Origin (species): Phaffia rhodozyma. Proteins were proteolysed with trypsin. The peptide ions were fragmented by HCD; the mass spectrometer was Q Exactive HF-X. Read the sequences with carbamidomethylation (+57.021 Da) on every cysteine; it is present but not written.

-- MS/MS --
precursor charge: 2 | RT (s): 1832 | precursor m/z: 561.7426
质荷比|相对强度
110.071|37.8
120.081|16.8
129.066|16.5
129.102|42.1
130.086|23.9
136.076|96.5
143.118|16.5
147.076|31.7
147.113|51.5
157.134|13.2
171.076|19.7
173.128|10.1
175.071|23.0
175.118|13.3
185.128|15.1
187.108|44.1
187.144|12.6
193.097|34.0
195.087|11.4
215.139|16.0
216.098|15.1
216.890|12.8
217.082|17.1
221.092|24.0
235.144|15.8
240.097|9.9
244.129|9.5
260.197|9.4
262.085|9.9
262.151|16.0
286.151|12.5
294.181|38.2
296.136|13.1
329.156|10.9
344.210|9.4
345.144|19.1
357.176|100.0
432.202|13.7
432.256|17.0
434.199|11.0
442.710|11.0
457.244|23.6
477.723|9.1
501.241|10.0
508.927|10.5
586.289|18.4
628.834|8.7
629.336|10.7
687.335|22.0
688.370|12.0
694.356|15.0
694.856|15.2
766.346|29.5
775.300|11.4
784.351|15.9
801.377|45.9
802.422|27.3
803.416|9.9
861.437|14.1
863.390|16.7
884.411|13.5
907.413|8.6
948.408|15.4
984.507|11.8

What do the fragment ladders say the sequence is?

The precursor's neutral mass is 1121.471 Da, given m/z 561.7426 and charge 2+.

Here is the y series, read from the C-terminus and starting from water plus a proton (19.018):
y1 147.113: +128.095 = K
y2 294.181: +147.068 = F
y3 457.244: +163.063 = Y
y4 586.289: +129.045 = E
y5 687.335: +101.046 = T
y6 801.377: +114.042 = N
y7 948.408: +147.031 = M(+15.99)
Last y -> MH+ (whole peptide): 174.07 = tentatively S + S

Together the steps give (174.07 Da)M(+15.99)NTEYFK, with each open stretch written as its mass.

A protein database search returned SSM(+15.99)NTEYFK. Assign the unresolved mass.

Gap 174.07 -> SS (174.064)
The peptide's calculated mass is 1121.470 Da.

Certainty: 99%
Ion assignments:
immonium F 120.081
y1-H2O 129.102
y1-NH3 130.086
immonium Y 136.076
a2 147.076
y1 147.113
b2 175.071
y2 294.181
y3 457.244
y4 586.289
y5 687.335
y6-NH3 784.351
y6 801.377
y7-CH4SO 884.411
y7 948.408